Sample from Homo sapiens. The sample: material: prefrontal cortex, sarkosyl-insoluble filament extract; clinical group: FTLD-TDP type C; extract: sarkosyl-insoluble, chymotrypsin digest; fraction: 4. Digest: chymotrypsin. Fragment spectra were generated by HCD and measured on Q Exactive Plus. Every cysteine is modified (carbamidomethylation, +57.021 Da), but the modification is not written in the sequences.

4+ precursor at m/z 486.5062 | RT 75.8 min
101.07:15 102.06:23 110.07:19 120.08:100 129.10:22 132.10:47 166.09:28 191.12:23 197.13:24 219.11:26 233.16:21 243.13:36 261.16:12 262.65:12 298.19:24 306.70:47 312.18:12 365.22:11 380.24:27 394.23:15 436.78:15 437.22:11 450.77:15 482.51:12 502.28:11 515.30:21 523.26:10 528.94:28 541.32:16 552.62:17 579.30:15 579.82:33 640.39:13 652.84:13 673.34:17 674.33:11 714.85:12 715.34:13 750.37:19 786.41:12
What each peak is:
132.10 → y1 +L
219.11 → b2 +AF
714.85 → b13^2+
750.37 → b14^2+ +A
243.13 → y2-17
437.22 → b4-18
191.12 → a2
101.07 → immonium Q
102.06 → immonium E
110.07 → immonium H
120.08 → immonium F
Assignment: AFVHMEKEADAKAAIAQL
Conf.: 60%
Not ruled out: something unlisted, probability 40%
Neutral mass: 1941.996 Da